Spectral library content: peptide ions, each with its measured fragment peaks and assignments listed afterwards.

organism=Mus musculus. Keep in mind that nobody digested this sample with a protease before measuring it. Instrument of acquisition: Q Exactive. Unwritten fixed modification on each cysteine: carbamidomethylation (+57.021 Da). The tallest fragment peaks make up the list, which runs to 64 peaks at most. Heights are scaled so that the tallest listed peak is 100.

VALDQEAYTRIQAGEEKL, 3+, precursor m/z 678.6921
101.0689 -> 15, 102.0552 -> 18 <immonium E>, 104.0529 -> 11, 110.0715 -> 23, 116.0707 -> 9, 120.0808 -> 72, 129.1022 -> 100, 133.0605 -> 8
136.0755 -> 44 <immonium Y>, 143.1174 -> 35 <a2>, 157.1325 -> 9, 159.0914 -> 30, 166.0860 -> 9, 171.1121 -> 43 <b2>, 173.1282 -> 7, 182.0805 -> 6
185.1645 -> 7, 201.1225 -> 15, 215.1378 -> 6, 216.0973 -> 9, 226.0817 -> 9, 229.1180 -> 15, 240.1330 -> 12, 243.1314 -> 7
244.0919 -> 25, 249.1228 -> 9, 260.1959 -> 8 <y2>, 311.1705 -> 11, 339.1663 -> 11, 344.1541 -> 7, 357.1756 -> 11 <int(LDQ)>, 369.2483 -> 7
377.1941 -> 12, 646.3446 -> 7 <y6>, 651.3599 -> 15, 775.3422 -> 12, 781.3843 -> 7, 790.4731 -> 12, 810.4075 -> 7, 819.4125 -> 10
932.4739 -> 10 <y16++>, 977.4595 -> 7, 1128.6094 -> 10, 1241.7107 -> 14, 1288.6500 -> 7, 1307.6893 -> 16 <y11>, 1334.6224 -> 25, 1357.7004 -> 87
1378.7314 -> 30 <y12>, 1447.7140 -> 38, 1507.7704 -> 42 <y13>, 1537.7495 -> 8, 1562.7351 -> 78, 1618.7980 -> 20 <y14-NH3>, 1635.8293 -> 34 <y14>, 1675.8173 -> 69
1701.8403 -> 12, 1750.8517 -> 80 <y15>, 1765.9712 -> 14, 1788.8988 -> 12, 1789.9019 -> 21, 1863.9399 -> 79 <y16>, 1934.9727 -> 50 <y17>, 2034.0648 -> 25
Conf.: 90%